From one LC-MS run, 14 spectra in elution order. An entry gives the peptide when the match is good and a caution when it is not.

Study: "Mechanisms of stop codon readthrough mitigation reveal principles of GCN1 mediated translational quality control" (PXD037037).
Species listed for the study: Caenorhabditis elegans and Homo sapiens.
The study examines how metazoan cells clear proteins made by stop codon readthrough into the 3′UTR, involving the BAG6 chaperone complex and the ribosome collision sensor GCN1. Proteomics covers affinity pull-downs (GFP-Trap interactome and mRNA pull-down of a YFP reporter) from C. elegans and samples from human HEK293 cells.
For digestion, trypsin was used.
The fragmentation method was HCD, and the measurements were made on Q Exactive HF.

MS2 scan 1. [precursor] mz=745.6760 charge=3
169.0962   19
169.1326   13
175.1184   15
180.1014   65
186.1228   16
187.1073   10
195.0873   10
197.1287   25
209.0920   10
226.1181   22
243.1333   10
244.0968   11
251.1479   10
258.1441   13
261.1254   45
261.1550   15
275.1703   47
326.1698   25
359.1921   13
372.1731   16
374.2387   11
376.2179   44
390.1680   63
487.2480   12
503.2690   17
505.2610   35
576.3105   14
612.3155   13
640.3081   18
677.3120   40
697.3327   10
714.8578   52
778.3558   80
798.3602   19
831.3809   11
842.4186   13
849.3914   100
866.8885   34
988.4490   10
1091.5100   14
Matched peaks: 275.17 = y3+; 376.22 = y4+; 505.26 = y5+; 677.31 = y7+; 778.36 = y8+; 849.39 = y9+; 798.36 = y17++; 866.89 = y18++; 261.13 = b2+; 390.17 = b3+; 640.31 = b5+; 697.33 = b6+; 258.14 = y3-NH3+; 359.19 = y4-NH3+; 180.10 = y4-NH3++; 487.25 = y5-H2O+; 831.38 = y9-H2O+; 197.13 = b2-CH4SO+; 326.17 = b3-CH4SO+; 576.31 = b5-CH4SO+; 612.32 = a5+; 195.09 = int(HG); 243.13 = int(EL); 251.15 = int(LH)
Sequences that fit:
  LM(ox)ELHGEGSSSGK(cam)ATGDETGAK, probability 65%
  none of these, probability 35%

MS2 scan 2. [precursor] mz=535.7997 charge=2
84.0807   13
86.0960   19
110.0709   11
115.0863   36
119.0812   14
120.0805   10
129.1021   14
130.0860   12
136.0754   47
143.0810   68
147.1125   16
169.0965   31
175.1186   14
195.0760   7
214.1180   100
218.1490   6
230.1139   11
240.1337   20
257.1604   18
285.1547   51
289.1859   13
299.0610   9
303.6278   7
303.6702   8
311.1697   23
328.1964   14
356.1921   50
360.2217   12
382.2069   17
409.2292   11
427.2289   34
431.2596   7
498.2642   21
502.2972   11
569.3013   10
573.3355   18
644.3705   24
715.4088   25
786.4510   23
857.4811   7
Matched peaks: no assignments
Sequences that fit: unassigned

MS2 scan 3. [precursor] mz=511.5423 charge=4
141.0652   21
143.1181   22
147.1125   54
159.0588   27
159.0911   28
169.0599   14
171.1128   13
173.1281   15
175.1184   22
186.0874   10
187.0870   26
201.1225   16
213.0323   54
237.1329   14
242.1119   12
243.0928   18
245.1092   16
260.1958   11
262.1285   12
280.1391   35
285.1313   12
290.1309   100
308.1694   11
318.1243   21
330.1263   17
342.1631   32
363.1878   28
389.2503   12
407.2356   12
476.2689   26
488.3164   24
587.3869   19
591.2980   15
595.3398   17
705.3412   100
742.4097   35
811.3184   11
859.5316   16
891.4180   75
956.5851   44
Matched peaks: 175.12 = y1+; 389.25 = y3+; 488.32 = y4+; 587.39 = y5+; 859.53 = y7+; 956.59 = y8+; 186.09 = b2+; 363.19 = b11+++; 169.06 = b2-NH3+
Sequences that fit:
  ANGTTVHVGIHPSK(cam)VVITR, probability 40%
  none of these, probability 60%

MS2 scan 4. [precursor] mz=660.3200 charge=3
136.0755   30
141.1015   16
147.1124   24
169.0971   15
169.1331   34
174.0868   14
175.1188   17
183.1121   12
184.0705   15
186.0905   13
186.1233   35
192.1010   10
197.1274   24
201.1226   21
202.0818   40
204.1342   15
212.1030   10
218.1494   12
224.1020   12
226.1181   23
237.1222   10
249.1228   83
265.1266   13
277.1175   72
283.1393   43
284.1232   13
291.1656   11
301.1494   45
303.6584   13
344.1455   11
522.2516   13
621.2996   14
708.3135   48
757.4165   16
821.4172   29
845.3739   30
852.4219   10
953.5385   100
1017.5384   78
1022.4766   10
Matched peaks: 147.11 = y1+; 204.13 = y2+; 291.17 = y3+; 522.25 = y6+; 708.31 = y8+; 845.37 = y9+; 277.12 = b2+; 186.12 = y2-H2O+; 249.12 = a2+
Sequences that fit:
  FELGK(cam)LM(ox)ELHGEGSSSGK, probability 35%
  none of these, probability 65%

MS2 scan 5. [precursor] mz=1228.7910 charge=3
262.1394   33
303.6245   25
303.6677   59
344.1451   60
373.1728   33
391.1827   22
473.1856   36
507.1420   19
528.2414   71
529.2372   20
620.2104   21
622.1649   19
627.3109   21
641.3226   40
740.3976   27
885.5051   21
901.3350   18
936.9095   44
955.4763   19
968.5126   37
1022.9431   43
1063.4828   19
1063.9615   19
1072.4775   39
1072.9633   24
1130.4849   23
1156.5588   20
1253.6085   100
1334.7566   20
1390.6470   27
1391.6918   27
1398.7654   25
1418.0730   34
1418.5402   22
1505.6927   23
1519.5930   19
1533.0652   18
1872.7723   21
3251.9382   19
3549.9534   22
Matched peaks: 262.14 = y2+; 391.18 = y3+; 528.24 = y4+; 641.32 = y5+; 740.40 = y6+; 968.51 = y8+; 1156.56 = y10+; 1253.61 = y11+; 627.31 = y11++; 1505.69 = y13+; 936.91 = y16++; 1022.94 = y18++; 1072.48 = y19++; 344.15 = b3+; 473.19 = b4+; 373.17 = y3-H2O+; 1063.48 = y19-H2O++; 1063.96 = y19-NH3++; 507.14 = int(DEM(ox)D)
Sequences that fit:
  DLDEM(ox)DDDDDDDDVGDHDDDHPGMEVVLHEDK picked at isotope +1, probability 90%
Modified residues: oxidation on M5 | Chemical formula: C145H211N39O70S2 | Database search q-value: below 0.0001 | Species: Homo sapiens

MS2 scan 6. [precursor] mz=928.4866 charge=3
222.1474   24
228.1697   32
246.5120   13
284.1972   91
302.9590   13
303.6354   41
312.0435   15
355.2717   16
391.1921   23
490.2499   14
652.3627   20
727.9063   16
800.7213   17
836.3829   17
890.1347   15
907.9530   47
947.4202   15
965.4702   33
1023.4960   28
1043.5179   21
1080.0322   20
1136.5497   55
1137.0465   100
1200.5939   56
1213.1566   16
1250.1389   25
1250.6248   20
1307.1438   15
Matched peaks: 727.91 = y13++; 907.95 = y17++; 965.47 = y18++; 1136.55 = y21++; 1200.59 = y22++; 1250.14 = y23++; 284.20 = b3+; 1137.05 = y21++ M+1
Sequences that fit:
  AVIVKNIDDGTSDRPYSHALVAGIDR picked at isotope +1, probability 60%
  none of these, probability 40%

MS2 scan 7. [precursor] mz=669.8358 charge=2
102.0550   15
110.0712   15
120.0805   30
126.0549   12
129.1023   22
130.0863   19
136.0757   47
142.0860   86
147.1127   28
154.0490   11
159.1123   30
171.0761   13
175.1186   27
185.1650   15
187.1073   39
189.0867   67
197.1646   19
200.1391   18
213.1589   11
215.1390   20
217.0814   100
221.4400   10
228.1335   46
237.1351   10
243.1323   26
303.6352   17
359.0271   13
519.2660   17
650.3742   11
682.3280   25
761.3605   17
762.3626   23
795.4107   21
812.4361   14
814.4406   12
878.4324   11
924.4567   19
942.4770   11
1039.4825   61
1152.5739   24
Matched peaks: 175.12 = y1+; 519.27 = y4+; 682.33 = y5+; 795.41 = y6+; 924.46 = y7+; 1039.48 = y8+; 1152.57 = y9+; 159.11 = a1+; 102.06 = immonium E; 136.08 = immonium Y
Sequences that fit:
  K(cm)LDELYGTWR, probability 75%
  none of these, probability 25%

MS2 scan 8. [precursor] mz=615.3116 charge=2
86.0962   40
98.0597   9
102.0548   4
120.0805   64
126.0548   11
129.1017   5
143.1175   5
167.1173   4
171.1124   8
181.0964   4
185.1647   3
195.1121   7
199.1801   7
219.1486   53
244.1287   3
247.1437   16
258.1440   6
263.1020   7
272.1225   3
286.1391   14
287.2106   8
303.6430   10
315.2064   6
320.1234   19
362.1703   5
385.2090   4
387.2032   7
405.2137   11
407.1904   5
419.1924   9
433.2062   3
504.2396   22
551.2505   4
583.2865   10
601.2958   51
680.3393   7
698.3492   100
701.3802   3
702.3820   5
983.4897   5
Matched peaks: 244.13 = y2+; 407.19 = y3+; 504.24 = y4+; 601.30 = y5+; 698.35 = y6+; 983.49 = y9+; 247.14 = b2+; 362.17 = b3+; 419.19 = b4+; 129.10 = y1-H2O+; 583.29 = y5-H2O+; 680.34 = y6-H2O+; 219.15 = a2+; 143.12 = int(GI-CO); 167.12 = int(PP-CO); 171.11 = int(GI); 195.11 = int(PP); 263.10 = int(FD); 286.14 = int(DGI); 320.12 = int(FDG); 433.21 = int(FDGI); 86.10 = immonium L/I; 120.08 = immonium F
Sequences that fit:
  VFDGIPPPYD(-h2o)K, probability 80%
  none of these, probability 20%

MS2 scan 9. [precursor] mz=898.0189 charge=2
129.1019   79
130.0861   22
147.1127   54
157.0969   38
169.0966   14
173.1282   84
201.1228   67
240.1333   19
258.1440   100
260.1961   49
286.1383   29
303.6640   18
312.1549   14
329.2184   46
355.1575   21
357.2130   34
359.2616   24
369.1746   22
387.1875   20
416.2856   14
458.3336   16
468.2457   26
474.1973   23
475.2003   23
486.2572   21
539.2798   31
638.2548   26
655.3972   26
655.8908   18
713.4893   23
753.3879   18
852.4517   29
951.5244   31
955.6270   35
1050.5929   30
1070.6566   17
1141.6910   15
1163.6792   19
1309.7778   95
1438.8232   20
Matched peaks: 147.11 = y1+; 260.20 = y2+; 359.26 = y3+; 458.33 = y4+; 713.49 = y7+; 955.63 = y9+; 1070.66 = y10+; 1141.69 = y11+; 1309.78 = y13+; 655.40 = y13++; 1438.82 = y14+; 201.12 = b2+; 258.14 = b3+; 357.21 = b4+; 486.26 = b5+; 129.10 = y1-H2O+; 130.09 = y1-NH3+; 240.13 = b3-H2O+; 468.25 = b5-H2O+; 173.13 = a2+; 329.22 = a4+; 157.10 = int(VG); 169.10 = int(PA); 286.14 = int(GVE); 355.16 = int(PAAD); 369.17 = int(EPAA)
Sequences that fit:
  TVGVEPAADGK(cam)GVVVVIK, probability 70%
  none of these, probability 30%

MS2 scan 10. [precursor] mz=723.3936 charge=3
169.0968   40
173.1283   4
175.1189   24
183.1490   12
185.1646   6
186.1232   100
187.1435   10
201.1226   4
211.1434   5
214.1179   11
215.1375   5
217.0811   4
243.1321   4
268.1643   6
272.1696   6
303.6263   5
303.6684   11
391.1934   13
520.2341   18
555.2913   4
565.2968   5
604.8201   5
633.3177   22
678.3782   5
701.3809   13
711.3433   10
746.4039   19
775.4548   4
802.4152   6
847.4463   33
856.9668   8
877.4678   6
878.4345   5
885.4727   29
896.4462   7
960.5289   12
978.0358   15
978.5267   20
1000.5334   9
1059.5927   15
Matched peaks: 175.12 = y1+; 391.19 = y3+; 520.23 = y4+; 633.32 = y5+; 746.40 = y6+; 847.45 = y7+; 960.53 = y8+; 1059.59 = y9+; 856.97 = y15++; 885.47 = y16++; 978.04 = y17++; 214.12 = b2+; 555.29 = b10++; 604.82 = b11++; 186.12 = a2+; 187.14 = int(LT-CO); 215.14 = int(LT); 217.08 = int(ES); 243.13 = int(LE)
Sequences that fit:
  NVK(cam)GPVREGDVLTLLESER, probability 75%
  none of these, probability 25%

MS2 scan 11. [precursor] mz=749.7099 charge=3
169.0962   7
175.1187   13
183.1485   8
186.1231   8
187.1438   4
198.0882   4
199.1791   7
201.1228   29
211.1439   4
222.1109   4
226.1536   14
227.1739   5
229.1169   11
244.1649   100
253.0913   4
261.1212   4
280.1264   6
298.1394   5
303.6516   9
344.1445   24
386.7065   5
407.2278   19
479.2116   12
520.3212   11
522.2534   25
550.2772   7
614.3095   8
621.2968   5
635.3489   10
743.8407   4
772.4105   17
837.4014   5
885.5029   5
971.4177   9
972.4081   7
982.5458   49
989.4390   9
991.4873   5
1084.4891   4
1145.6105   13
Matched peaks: 175.12 = y1+; 520.32 = y4+; 635.35 = y5+; 772.41 = y6+; 386.71 = y6++; 885.50 = y7+; 982.55 = y8+; 1145.61 = y9+; 229.12 = b2+; 614.31 = b5+; 989.44 = b8+; 971.42 = b8-H2O+; 972.41 = b8-NH3+; 1084.49 = b9-H2O+; 201.12 = a2+; 183.15 = int(PL-CO); 211.14 = int(PL); 253.09 = int(HD); 261.12 = int(YP)
Sequences that fit:
  DIEK(cam)AC(cam)QSIYPLHDVFVR, probability 70%
  none of these, probability 30%

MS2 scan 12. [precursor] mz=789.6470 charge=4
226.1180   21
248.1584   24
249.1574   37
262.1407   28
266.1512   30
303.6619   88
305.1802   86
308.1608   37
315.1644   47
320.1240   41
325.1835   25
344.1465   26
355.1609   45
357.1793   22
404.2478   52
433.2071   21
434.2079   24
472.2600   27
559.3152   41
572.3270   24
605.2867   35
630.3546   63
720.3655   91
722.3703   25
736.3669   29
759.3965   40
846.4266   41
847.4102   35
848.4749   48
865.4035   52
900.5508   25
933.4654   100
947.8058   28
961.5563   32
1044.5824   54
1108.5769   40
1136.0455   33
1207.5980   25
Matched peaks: 248.16 = y2+; 305.18 = y3+; 404.25 = y4+; 720.37 = y7+; 1108.58 = y10+; 315.16 = b3+; 1044.58 = y10-CH4SO+; 325.18 = int(INP)
Sequences that fit:
  SINPLGGFVHYGEVTNDFVM(ox)LKGC(cam)VVGTK picked at isotope +1, probability 85%
  none of these, probability 15%
Modified residues: oxidation on M20 and carbamidomethylation on C24 | Chemical formula: C141H220N36O42S2 | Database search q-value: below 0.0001 | Species: Homo sapiens

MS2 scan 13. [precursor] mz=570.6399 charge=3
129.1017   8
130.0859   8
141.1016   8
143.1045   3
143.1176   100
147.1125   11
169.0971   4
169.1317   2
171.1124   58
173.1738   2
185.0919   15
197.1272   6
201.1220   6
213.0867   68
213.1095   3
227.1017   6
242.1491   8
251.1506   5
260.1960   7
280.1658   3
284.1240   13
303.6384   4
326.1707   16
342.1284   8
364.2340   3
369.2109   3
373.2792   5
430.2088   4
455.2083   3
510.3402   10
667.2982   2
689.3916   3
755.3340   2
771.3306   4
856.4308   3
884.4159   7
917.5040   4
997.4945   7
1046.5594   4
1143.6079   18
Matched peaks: 147.11 = y1+; 260.20 = y2+; 373.28 = y3+; 689.39 = y5+; 917.50 = y7+; 1046.56 = y8+; 1143.61 = y9+; 171.11 = b2+; 242.15 = b3+; 129.10 = y1-H2O+; 130.09 = y1-NH3+; 143.12 = a2+; 141.10 = int(AP-CO); 169.10 = int(AP); 185.09 = int(PD-CO); 213.09 = int(PD); 227.10 = int(PE); 284.12 = int(APD); 326.17 = int(PDL); 342.13 = int(PED); 430.21 = int(LYH(ox)); 771.33 = int(PEDLYH(ox))
Sequences that fit:
  GLAPDLPEDLYH(ox)LIK, probability 40%
  none of these, probability 60%

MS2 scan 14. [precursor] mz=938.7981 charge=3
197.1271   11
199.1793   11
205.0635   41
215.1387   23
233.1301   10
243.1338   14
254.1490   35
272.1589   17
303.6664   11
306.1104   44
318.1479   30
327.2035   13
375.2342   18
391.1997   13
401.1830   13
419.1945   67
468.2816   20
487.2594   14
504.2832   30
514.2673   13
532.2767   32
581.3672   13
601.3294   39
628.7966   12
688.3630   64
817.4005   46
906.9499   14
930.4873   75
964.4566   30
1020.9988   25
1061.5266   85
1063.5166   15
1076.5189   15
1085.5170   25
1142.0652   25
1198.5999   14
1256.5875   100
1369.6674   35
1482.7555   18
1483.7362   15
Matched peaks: 375.23 = y3+; 504.28 = y4+; 601.33 = y5+; 688.36 = y6+; 817.40 = y7+; 930.49 = y8+; 1256.59 = y10+; 628.80 = y10++; 1369.67 = y11+; 1482.76 = y12+; 906.95 = y15++; 964.46 = y16++; 1021.00 = y17++; 1085.52 = y18++; 1142.07 = y19++; 1198.60 = y20++; 215.14 = b2+; 272.16 = b3+; 419.19 = b4+; 532.28 = b5+; 487.26 = y4-NH3+; 1076.52 = y18-H2O++; 197.13 = b2-H2O+; 254.15 = b3-H2O+; 401.18 = b4-H2O+; 468.28 = b5-CH4SO+; 514.27 = b5-H2O+; 581.37 = b6-CH4SO+; 391.20 = a4+; 205.06 = int(GM(ox)); 243.13 = int(LE); 306.11 = int(TGM(ox)); 318.15 = int(GM(ox)L)
Sequences that fit:
  ITGM(ox)LLEIDNSELLYM(diox)LESPESLR, probability 50%
  none of these, probability 50%